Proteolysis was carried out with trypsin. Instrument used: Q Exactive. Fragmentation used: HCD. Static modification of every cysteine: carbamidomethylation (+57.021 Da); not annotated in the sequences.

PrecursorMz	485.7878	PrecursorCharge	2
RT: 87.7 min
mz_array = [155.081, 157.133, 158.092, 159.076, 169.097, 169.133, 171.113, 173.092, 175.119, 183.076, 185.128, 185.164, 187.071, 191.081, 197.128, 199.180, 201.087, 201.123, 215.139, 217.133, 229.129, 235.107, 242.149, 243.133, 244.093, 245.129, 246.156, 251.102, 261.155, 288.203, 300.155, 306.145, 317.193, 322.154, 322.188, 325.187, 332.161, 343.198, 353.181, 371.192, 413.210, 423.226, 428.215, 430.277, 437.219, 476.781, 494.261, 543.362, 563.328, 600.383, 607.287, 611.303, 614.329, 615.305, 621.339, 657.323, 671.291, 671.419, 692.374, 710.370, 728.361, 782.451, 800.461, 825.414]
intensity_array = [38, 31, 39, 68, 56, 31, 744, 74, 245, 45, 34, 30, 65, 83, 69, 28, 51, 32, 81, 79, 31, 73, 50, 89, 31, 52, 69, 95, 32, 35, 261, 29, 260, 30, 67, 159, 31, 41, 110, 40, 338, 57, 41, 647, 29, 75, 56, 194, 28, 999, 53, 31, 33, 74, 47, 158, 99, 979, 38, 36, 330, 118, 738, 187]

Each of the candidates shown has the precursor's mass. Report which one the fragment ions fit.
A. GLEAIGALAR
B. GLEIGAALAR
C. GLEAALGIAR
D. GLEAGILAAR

D, peptide GLEAGILAAR.

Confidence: 99%
Peak labels: y1 175.119, y2 246.156, y3 317.193, y4 430.277, y5 543.362, y6 600.383, y7 671.419, y8 800.461, b2 171.113, b3 300.155, b4 371.192, b5 428.215, y1-NH3 158.092, y2-NH3 229.129, y8-H2O 782.451, b4-H2O 353.181, a4 343.198, precursor-H2O²⁺ 476.781, internal-LA-CO 157.133, internal-EA-CO 173.092, internal-EA-H2O 183.076, internal-LA 185.128, internal-EA 201.087, internal-LE-CO 215.139, internal-AGI 242.149, internal-LE 243.133